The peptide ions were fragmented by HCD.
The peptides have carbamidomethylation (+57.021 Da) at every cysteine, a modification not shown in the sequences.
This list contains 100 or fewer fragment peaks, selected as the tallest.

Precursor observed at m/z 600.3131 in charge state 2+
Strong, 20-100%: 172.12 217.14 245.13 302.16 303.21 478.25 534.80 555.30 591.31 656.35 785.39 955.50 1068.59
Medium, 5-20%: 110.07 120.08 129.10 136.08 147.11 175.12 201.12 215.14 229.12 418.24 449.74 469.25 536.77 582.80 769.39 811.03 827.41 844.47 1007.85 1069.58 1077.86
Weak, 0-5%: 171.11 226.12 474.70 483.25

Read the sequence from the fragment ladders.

The precursor appears at m/z 600.3131 with charge 2+; its neutral mass is 1198.612 Da.

y series | from C-terminus | start H2O + H+ (19.018):
y1 147.11: +128.09 = K
y2 303.21: +156.10 = R
y3 418.24: +115.03 = D
y4 555.30: +137.06 = H
y5 656.35: +101.05 = T
y6 785.39: +129.04 = E
y8 955.50: +170.11 = a gap that may be A + V, or G + L/I (this step gives no order)
y9 1068.59: +113.09 = L/I
What is left from the last y ion to MH+: 131.03 = M

b series, read from the N-terminus, beginning at a proton (1.007):
b2 245.13: +244.12 = a gap that may be F + P, or L/I + M (this step gives no order)
b3 302.16: +57.03 = G

From b 302.16, y 785.39 and the neutral mass: 113.08 = L/I

The peptide in the match is MLGLETHDRK, at 1198.613 Da by calculation. Caveat: nothing in these steps tells L from I.

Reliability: 0.99
Annotation: {"110.07": "imm. H", "129.10": "y1-H2O", "147.11": "y1", "171.11": "int(LG)", "217.14": "a2", "245.13": "b2", "302.16": "b3", "303.21": "y2", "418.24": "y3", "449.74": "y7 2+", "469.25": "y8-H2O 2+", "478.25": "y8 2+", "534.80": "y9 2+", "555.30": "y4", "591.31": "precursor-H2O 2+", "656.35": "y5", "785.39": "y6", "955.50": "y8", "1068.59": "y9"}